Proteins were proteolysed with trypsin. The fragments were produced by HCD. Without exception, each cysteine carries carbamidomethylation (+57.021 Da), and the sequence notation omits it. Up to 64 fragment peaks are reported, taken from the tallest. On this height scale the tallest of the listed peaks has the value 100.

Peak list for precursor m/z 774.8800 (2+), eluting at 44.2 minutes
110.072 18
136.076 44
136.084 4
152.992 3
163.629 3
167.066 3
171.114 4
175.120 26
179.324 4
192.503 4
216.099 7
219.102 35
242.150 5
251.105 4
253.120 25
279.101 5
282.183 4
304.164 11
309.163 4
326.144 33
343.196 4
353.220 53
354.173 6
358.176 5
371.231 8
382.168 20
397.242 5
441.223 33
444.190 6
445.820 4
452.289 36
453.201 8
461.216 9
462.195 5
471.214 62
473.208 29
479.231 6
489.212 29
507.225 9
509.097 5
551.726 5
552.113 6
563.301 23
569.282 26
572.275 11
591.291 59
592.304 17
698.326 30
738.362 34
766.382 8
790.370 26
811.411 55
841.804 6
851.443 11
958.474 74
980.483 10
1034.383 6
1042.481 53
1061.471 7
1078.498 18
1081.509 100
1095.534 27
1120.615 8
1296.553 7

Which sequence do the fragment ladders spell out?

Precursor m/z = 774.8800, charge = 2+, neutral mass = 1547.745 Da.

The y ions, taken from the C-terminus, build up from water plus a proton (19.018):
y1 175.120: +156.102 = R
y2 304.164: +129.044 = E
y3 441.223: +137.059 = H
y4 569.282: +128.059 = Q
y5 698.326: +129.044 = E
y6 811.411: +113.085 = L/I
y7 958.474: +147.063 = F
y8 1095.534: +137.060 = H
Intact peptide (MH+) less the final y ion: 453.22 = an open gap

The b series is read from the N-terminus and starts from a proton (1.007):
b? 591.291: +590.284 = an open gap
b? 738.362: +147.071 = F
b? 851.443: +113.081 = L/I
b? 980.483: +129.040 = E

So far the sequence reads {453.22}HFLEQHER, with masses in place of the unread parts. Mass does not tell L from I, so L stands for either.

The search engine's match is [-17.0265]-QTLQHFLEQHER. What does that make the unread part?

Gap 453.22 -> [-17.0265]-QTLQ (453.222)
The peptide's calculated mass is 1547.748 Da.

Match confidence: 0.99
Explained peaks:
110.07 Imm-H
175.12 y1
304.16 y2
441.22 y3
569.28 y4
591.29 b5
698.33 y5
738.36 b6
766.38 parent-17^2
811.41 y6
851.44 b7
958.47 y7
980.48 b8
1078.50 y8-17
1095.53 y8